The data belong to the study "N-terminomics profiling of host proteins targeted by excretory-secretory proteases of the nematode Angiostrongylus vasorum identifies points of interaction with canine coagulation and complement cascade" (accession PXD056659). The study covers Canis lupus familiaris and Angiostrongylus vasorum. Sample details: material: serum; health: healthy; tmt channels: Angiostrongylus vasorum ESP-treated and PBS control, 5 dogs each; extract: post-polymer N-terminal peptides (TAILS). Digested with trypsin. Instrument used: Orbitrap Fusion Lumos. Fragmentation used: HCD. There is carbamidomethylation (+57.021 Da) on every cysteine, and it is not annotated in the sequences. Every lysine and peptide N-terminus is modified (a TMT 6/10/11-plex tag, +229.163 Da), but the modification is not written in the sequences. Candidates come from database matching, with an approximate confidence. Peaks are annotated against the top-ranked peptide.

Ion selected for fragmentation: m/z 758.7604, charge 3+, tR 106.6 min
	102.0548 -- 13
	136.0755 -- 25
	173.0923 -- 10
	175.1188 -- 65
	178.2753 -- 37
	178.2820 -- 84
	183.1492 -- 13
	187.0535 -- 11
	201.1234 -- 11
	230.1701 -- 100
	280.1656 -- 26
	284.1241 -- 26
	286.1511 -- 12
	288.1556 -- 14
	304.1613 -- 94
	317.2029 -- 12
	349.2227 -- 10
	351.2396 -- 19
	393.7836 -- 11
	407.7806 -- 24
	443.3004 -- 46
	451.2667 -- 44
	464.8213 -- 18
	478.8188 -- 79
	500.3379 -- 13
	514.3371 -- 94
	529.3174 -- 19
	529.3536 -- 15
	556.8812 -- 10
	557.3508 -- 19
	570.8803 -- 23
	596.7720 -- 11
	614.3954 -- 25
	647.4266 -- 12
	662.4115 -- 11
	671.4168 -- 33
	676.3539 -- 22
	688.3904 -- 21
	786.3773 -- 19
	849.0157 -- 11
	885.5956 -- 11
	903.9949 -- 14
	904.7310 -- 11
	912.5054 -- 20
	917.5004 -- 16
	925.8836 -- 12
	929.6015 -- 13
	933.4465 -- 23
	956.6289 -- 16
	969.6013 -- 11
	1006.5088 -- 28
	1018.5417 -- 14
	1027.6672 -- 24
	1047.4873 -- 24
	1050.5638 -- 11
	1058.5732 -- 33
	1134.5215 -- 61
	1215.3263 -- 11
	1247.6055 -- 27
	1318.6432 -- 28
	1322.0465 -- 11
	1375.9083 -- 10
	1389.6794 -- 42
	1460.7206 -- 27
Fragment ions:
y1 +R	175.12
y3 +LY	451.27
y6 +GYD	786.38
y7 +F	933.45
y8 +N	1047.49
y9 +S	1134.52
y10 +I	1247.61
y11 +A	1318.64
y12 +A	1389.68
y13 +A	1460.72
b2++ +NK	351.24
b3++ +L	407.78
b4 +A	885.60
b4++	443.30
b5 +A	956.63
b5++	478.82
b6 +A	1027.67
b6++	514.34
b7++ +I	570.88
b8++ +S	614.40
b9++ +N	671.42
b13++	912.51
b9-H2O++	662.41
b13-NH3++	903.99
int(IS)	201.12
Imm-Y	136.08
whole tag	230.17
Hits:
1) NKLAAAISNFGYDLYR (99%)
Theoretical neutral mass: 2273.2574 Da; Bonds covered: 11 of 15; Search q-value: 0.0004; Source protein: Serpin family F member 1 (SERPINF1, A0A8C0PWC9); Residues: 52-67; Observed mass: 2273.259 Da; Peptide ends: one end was not made by the enzyme; Order not fixed by the main ion series: N1-K2, G11-D13, L14-Y15